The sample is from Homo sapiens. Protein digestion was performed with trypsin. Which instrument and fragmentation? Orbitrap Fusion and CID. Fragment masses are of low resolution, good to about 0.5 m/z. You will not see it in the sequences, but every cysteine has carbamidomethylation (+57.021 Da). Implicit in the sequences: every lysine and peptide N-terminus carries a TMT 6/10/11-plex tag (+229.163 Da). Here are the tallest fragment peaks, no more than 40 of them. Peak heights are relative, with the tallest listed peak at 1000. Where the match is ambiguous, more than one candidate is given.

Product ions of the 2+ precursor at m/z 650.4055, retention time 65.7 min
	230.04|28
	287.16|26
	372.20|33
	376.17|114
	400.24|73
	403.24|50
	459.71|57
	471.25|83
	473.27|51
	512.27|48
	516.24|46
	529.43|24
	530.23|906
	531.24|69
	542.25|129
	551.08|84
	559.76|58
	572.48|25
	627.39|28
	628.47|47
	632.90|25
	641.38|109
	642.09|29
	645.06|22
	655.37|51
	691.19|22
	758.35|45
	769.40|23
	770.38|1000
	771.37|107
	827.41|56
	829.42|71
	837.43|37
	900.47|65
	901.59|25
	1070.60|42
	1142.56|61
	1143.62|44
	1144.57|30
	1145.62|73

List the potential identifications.
GLAALDGPK, probability 99%

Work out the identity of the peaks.
376.17 -> y_1; 473.27 -> y_2; 530.23 -> y_3; 758.35 -> y_5; 829.42 -> y_6; 900.47 -> y_7; 287.16 -> b_1; 400.24 -> b_2; 471.25 -> b_3; 542.25 -> b_4; 655.37 -> b_5; 770.38 -> b_6; 827.41 -> b_7; 512.27 -> y_3-18; 372.20 -> a_2; 641.38 -> p-18^2; 531.24 -> y_3+i; 771.37 -> b_6+i; 901.59 -> y_7+i

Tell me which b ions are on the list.
b1, b2, b3, b4, b5, b6 and b7.

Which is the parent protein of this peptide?
Cytochrome P450 4X1 (CYP4X1, Q8N118), residues 124 to 132.

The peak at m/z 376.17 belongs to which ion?
The ion at m/z 376.17 is y_1, corresponding to the last residue (K), charge 1+.